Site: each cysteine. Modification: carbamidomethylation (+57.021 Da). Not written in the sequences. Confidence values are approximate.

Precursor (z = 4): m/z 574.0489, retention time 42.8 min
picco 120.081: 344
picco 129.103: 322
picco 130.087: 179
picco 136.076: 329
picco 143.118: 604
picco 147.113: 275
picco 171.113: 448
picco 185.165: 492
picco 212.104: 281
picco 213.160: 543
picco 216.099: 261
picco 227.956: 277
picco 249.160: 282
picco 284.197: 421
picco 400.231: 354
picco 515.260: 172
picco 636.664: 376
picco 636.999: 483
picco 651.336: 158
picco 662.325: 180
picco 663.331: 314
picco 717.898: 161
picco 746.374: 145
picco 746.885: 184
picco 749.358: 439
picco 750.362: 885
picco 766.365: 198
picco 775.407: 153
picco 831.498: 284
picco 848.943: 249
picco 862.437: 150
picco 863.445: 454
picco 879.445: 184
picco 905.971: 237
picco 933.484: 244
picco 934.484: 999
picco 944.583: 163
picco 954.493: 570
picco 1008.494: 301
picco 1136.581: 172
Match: VATNPNFDGKLKEIDDEFIK
Chance of being right: 99%
Modifications: none
Chemical formula: C103H161N25O34
Explained intensity: 41%
Cleavages seen: 12 of 19
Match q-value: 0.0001
Neutral mass: 2292.166 Da
Order taken from the database: V1-A2, T3-N4, G9-L11, D16-I19
Annotated peaks:
mz,ion
120.081,Imm-F
129.103,y1-H2O
130.087,y1-NH3
143.118,a2
147.113,y1
171.113,b2
636.664,y16+++
636.999,y16+++ M+1
651.336,y5
717.898,y12++
766.365,y6
775.407,y13++
848.943,y14++
879.445,y7
905.971,y15++
954.493,y16++
1008.494,y8
1136.581,y9

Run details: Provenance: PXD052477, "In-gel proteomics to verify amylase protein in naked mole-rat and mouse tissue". Species in the dataset: Mus musculus and Heterocephalus glaber. Tissue homogenized in RIPA, SDS-PAGE, gel bands (22-65 kDa) excised, reduced, alkylated, trypsin digested, StageTip cleanup; nanoLC C18 on Orbitrap Exploris 480 with FAIMS (-40/-60 V), DDA top 12. The digestion used trypsin. The measurements used Orbitrap Exploris 480 as the mass spectrometer and HCD for fragmentation.